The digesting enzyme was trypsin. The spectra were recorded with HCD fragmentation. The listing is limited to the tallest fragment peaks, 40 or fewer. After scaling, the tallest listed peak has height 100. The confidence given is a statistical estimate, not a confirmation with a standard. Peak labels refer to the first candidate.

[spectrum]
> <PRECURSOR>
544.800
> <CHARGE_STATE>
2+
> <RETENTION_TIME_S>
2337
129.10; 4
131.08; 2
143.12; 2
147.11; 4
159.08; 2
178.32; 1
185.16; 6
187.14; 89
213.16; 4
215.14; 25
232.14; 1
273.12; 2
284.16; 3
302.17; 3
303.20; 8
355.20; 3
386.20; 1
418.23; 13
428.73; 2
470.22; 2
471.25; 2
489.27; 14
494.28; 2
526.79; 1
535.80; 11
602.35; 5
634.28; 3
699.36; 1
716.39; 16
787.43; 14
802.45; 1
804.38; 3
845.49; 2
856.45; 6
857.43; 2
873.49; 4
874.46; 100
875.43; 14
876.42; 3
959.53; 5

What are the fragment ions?
* 129.10 = y1-H2O
* 131.08 = SA-CO internal
* 147.11 = y1
* 159.08 = SA internal
* 187.14 = a2
* 215.14 = b2
* 273.12 = SAN internal
* 284.16 = b3-H2O
* 302.17 = b3
* 303.20 = y3
* 355.20 = b4-H2O
* 386.20 = LSAN internal
* 418.23 = y4
* 428.73 = y9-H2O^2
* 470.22 = b5-NH3
* 489.27 = y5
* 494.28 = y10^2
* 535.80 = precursor-H2O^2
* 602.35 = y6
* 699.36 = y7-NH3
* 716.39 = y7
* 787.43 = y8
* 856.45 = y9-H2O
* 857.43 = y9-NH3
* 874.46 = y9

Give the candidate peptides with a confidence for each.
{"TLSANLAN[Deamidated]GVK": "99%"}

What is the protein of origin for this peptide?
FGENESH: predicted gene_11.196 protein (FGENESH: predicted gene_11.196, A0A0K3CJJ3, Rhodotorula toruloides), residues 140 to 150; number of other genes with the same peptide: 3.

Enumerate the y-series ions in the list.
y1, y3, y4, y5, y6, y7, y8, y9 and y10.

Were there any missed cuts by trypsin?
No missed cleavages.